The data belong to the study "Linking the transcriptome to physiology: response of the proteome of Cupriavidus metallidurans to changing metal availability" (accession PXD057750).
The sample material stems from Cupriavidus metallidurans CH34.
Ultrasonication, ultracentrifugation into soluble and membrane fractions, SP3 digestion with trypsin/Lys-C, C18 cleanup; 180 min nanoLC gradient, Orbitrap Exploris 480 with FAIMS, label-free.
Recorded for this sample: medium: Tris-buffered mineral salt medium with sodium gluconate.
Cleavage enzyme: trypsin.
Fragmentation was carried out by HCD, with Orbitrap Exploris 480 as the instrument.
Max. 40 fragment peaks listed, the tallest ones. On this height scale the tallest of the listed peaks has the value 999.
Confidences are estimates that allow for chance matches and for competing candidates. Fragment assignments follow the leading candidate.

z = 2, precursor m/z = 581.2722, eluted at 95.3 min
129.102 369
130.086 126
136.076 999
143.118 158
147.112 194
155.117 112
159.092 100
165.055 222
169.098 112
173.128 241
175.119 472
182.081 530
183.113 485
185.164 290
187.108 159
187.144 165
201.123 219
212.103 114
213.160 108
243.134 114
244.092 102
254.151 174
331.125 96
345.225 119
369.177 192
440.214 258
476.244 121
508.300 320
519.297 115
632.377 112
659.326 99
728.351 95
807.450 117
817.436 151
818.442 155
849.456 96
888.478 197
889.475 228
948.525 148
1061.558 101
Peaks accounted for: 136.08 is Imm-Y, 182.08 is y1, 659.33 is b6, 728.35 is b7-H2O
Matches:
#1 FGFHGLSYAY | toss-up, 60%
Neutral mass: 1160.530 Da